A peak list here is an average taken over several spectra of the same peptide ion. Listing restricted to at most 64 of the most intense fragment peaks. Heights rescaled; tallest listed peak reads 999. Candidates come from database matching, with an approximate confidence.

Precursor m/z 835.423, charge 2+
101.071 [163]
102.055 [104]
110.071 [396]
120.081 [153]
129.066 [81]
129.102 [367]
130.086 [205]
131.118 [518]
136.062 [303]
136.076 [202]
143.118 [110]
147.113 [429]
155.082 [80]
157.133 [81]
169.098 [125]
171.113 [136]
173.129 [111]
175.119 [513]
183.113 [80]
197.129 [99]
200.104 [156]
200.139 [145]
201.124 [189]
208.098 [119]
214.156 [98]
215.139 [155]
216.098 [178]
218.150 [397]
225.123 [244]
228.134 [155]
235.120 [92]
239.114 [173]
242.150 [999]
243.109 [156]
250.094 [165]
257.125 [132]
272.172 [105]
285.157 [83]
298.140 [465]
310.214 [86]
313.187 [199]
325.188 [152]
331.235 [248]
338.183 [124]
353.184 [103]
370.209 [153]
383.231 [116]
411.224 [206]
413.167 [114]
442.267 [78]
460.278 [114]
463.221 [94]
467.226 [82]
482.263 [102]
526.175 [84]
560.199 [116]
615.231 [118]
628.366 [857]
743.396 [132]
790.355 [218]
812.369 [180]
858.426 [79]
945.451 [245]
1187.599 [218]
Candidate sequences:
- LQAGLNQSDDPAEIAK, probability 0.99
PTMs: none; Molecular formula: C70H116N20O27; Bond coverage: 11 of 15; Protein: Leu/Ile/Val-binding protein (livJ, P0AD96); Organism: Escherichia coli
Fragment ions: 147.11 [y1]; 218.15 [y2]; 331.24 [y3]; 460.28 [y4]; 628.37 [y6]; 743.40 [y7]; 858.43 [y8]; 945.45 [y9]; 242.15 [b2]; 313.19 [b3]; 370.21 [b4]; 129.10 [y1-H2O]; 130.09 [y1-NH3]; 200.14 [y2-H2O]; 201.12 [y2-NH3]; 442.27 [y4-H2O]; 225.12 [b2-NH3]; 353.18 [b4-NH3]; 214.16 [a2]; 257.13 [internal-QAG]; 285.16 [internal-GLN]; 298.14 [internal-PAE]; 411.22 [internal-PAEI]; 413.17 [internal-DPAE]; 482.26 [internal-PAEIA]; 101.07 [immonium Q]; 102.06 [immonium E]

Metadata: The sample under study is from Escherichia coli. Spectra were acquired by HCD fragmentation.